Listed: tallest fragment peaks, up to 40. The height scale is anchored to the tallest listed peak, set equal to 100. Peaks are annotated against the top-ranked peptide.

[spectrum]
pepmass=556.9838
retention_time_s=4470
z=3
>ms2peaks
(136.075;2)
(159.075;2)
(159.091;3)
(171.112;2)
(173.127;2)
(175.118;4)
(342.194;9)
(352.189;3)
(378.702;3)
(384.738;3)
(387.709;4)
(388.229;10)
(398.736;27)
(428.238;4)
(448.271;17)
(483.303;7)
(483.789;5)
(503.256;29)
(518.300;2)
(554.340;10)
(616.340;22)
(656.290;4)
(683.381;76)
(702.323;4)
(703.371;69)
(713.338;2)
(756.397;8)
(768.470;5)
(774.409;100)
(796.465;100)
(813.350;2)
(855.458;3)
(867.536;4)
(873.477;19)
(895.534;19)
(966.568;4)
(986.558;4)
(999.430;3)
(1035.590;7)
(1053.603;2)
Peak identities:
m/z 175.12: y1 +R
m/z 388.23: y3 +NV
m/z 503.26: y4 +D
m/z 616.34: y5 +L
m/z 703.37: y6 +S
m/z 352.19: y6²⁺
m/z 774.41: y7 +A
m/z 387.71: y7²⁺
m/z 873.48: y8 +V
m/z 986.56: y9 +L
m/z 483.30: b4
m/z 554.34: b5 +A
m/z 683.38: b6 +E
m/z 342.19: b6²⁺
m/z 796.47: b7 +L
m/z 398.74: b7²⁺
m/z 895.53: b8 +V
m/z 448.27: b8²⁺
m/z 966.57: b9 +A
m/z 483.79: b9²⁺
m/z 1053.60: b10 +S
m/z 756.40: y7-H2O
m/z 378.70: y7-H2O²⁺
m/z 428.24: y8-H2O²⁺
m/z 1035.59: b10-H2O
m/z 518.30: b10-H2O²⁺
m/z 768.47: a7
m/z 867.54: a8
m/z 159.08: internal AS
m/z 171.11: internal VA
Leading candidate: RQVVAELVASLDNVR, 99%
Observed mass: 1667.930 Da
Order not fixed by the main ion series: R1-V4, N13-V14

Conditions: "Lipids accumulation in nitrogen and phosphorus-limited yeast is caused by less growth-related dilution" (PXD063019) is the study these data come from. Species in the dataset: Yarrowia lipolytica and Rhodotorula toruloides. Sample details: strain: IFO0880; material: cells; method: label-free data-dependent acquisition, Orbitrap Fusion Lumos. For digestion, trypsin was used. Fragmentation = HCD.